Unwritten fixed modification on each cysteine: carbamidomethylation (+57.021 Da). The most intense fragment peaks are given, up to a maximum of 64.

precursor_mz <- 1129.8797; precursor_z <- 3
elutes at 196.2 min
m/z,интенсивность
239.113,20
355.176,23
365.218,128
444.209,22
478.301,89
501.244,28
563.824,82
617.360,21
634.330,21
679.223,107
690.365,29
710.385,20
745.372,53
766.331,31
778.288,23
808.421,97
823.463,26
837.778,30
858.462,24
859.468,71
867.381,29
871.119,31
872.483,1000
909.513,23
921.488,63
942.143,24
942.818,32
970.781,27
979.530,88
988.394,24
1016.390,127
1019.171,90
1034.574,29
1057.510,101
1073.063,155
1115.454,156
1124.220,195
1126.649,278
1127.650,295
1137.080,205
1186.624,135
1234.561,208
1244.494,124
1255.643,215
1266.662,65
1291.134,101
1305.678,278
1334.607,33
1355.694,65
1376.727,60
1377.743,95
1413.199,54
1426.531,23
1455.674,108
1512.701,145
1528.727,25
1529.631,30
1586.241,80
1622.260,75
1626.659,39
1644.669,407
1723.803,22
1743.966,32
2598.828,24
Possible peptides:
1) AFDDDDVTHVEGEVDPVRDLEIISNELFAK (confidence 0.90)
Molecular formula: C148H227N37O54; Calculated mass: 3386.6154 Da; Protein: Obg-like ATPase 1 (ola-1, P91917); Protein's organism: Caenorhabditis elegans
Annotation: {"y3+": 365.218, "y4+": 478.301, "y7+": 808.421, "y8+": 921.488, "y9+": 1034.574, "y15+": 1743.966, "y15++": 872.483, "y17++": 979.530, "y20++": 1137.080, "y21++": 1186.624, "y23++": 1305.678, "b6+": 679.223, "b7+": 778.288, "b9+": 1016.390, "b10+": 1115.454, "b11+": 1244.494, "b14+": 1529.631, "b15+": 1644.669, "b26++": 1455.674, "b15-H2O+": 1626.659, "a9+": 988.394, "precursor-NH3+++": 1124.220, "internal TH": 239.113, "internal ISNE": 444.209, "internal PVRDLE": 710.385}

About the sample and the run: Biological source: Caenorhabditis elegans. The protease here was trypsin. Measurements were performed with Q Exactive as the instrument.